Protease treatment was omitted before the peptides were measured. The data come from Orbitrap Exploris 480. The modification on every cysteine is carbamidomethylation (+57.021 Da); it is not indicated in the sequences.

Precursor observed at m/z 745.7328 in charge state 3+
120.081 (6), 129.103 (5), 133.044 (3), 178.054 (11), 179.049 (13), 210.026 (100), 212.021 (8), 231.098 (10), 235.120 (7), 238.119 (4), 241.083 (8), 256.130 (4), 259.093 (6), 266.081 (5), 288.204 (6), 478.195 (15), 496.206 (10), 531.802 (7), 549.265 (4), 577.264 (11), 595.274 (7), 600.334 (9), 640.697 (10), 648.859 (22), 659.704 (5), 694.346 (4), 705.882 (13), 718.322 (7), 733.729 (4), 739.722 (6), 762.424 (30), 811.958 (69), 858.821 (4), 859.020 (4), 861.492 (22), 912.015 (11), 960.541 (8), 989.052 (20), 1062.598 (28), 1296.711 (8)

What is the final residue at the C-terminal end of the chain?
Arginine, i.e. R.

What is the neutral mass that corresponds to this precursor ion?
The value is 2234.177 Da, the product of (m/z − 1.00728) and 3.

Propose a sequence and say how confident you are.
EEGPTVVLNPHPSLGYKEIR [firm]

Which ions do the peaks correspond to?
m/z 231.098: a2
m/z 235.120: int(PH)
m/z 238.119: int(GPT-H2O)
m/z 241.083: b2-H2O
m/z 256.130: int(GPT)
m/z 259.093: b2
m/z 288.204: y2
m/z 496.206: b5-H2O
m/z 531.802: y9^2
m/z 595.274: b6-H2O
m/z 600.334: y10^2
m/z 640.697: y17^3
m/z 648.859: y11^2
m/z 659.704: y18^3
m/z 694.346: b7-H2O
m/z 705.882: y12^2
m/z 739.722: parent-H2O^3
m/z 762.424: y13^2
m/z 811.958: y14^2
m/z 861.492: y15^2
m/z 912.015: y16^2
m/z 960.541: y17^2
m/z 989.052: y18^2
m/z 1062.598: y9
m/z 1296.711: y11